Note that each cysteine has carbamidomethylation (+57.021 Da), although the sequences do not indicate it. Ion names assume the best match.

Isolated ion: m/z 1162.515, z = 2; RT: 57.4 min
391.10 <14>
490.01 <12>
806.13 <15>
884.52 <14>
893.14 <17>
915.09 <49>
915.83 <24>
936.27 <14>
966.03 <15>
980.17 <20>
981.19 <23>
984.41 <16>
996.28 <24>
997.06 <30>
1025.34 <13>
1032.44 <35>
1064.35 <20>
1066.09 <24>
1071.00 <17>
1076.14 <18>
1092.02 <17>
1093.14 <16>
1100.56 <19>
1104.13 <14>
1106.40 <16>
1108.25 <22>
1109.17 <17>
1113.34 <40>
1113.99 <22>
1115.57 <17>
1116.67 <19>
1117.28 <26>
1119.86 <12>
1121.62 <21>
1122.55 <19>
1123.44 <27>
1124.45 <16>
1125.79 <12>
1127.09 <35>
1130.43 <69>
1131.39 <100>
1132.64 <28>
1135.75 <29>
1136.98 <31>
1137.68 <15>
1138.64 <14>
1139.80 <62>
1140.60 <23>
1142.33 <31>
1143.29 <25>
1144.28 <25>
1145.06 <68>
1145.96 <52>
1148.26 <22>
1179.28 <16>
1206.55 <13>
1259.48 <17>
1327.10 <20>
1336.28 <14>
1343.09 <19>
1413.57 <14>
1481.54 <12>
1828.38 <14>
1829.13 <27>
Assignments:
y3 +ESR	391.10
y17(2+)	915.09
y20(2+) +TCY	1127.09
b12-H2O	1413.57
Proposed peptides:
1. ATCYPSFM[Oxidation]EQLSSSASAVESR (90%)
Mods: oxidation on M8; Precursor neutral mass: 2323.015 Da

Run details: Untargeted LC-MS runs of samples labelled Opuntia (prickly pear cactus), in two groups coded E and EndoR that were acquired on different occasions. Cleavage enzyme: trypsin. Fragmentation: CID. Low-resolution MS/MS; allow 0.5 m/z on fragment masses.